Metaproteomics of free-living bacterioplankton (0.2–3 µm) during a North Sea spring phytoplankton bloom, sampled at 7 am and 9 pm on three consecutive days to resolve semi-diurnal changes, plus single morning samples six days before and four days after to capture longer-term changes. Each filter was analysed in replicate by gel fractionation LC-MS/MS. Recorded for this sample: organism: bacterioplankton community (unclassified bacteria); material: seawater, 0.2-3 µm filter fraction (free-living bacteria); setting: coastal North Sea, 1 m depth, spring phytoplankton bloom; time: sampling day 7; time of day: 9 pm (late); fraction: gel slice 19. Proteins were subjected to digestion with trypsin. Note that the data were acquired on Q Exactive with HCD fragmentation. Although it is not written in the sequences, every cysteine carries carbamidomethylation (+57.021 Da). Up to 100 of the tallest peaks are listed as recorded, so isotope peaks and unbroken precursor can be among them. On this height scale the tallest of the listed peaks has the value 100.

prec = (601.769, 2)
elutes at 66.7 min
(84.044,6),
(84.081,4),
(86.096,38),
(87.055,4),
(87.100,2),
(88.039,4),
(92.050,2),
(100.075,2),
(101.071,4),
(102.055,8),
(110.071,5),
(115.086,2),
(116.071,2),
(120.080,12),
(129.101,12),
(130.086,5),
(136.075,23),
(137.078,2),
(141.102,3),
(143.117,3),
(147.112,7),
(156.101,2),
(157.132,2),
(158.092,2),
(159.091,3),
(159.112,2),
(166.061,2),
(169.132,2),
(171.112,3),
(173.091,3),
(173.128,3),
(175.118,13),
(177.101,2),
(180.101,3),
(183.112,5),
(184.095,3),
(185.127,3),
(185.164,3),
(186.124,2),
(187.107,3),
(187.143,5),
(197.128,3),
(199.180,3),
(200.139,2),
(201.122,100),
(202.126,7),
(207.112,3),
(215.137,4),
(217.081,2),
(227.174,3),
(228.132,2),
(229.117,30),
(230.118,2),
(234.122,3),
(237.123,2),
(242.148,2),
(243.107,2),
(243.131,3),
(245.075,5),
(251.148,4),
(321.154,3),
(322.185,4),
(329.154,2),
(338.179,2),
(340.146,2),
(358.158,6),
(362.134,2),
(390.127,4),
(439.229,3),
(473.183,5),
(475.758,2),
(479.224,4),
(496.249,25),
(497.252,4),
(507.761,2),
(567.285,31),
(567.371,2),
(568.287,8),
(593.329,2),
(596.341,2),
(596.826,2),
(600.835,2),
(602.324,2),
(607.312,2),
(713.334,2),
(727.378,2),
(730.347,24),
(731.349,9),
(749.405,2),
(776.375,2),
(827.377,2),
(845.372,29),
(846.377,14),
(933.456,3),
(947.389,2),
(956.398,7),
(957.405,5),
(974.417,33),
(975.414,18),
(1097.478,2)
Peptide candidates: {"DLEDYAGTYR": "99%"}
Modifications: none | Calculated monoisotopic mass: 1201.5251 Da | Explained intensity: 72% | Bonds covered: 8 of 9 | Precursor neutral mass: 1201.523 Da | Specificity: one end was not made by the enzyme | Order not fixed by the main ion series: D1-L2
Assignments: 175.118 (y(1)); 338.179 (y(2)); 439.229 (y(3)); 496.249 (y(4)); 567.285 (y(5)); 730.347 (y(6)); 845.372 (y(7)); 974.417 (y(8)); 229.117 (b(2)); 358.158 (b(3)); 473.183 (b(4)); 158.092 (y(1)-NH3); 321.154 (y(2)-NH3); 479.224 (y(4)-NH3); 956.398 (y(8)-H2O); 340.146 (b(3)-H2O); 88.039 (a(1)); 201.122 (a(2)); 215.137 (int LE-CO); 217.081 (int ED-CO); 243.131 (int LE); 245.075 (int ED); 84.044 (E-H2O immonium); 86.096 (L/I immonium); 102.055 (E immonium); 136.075 (Y immonium); 87.100 (L/I immonium isotope); 137.078 (Y immonium isotope); 202.126 (a(2) isotope); 230.118 (b(2) isotope); 497.252 (y(4) isotope); 568.287 (y(5) isotope); 731.349 (y(6) isotope); 846.377 (y(7) isotope); 957.405 (y(8)-H2O isotope); 975.414 (y(8) isotope)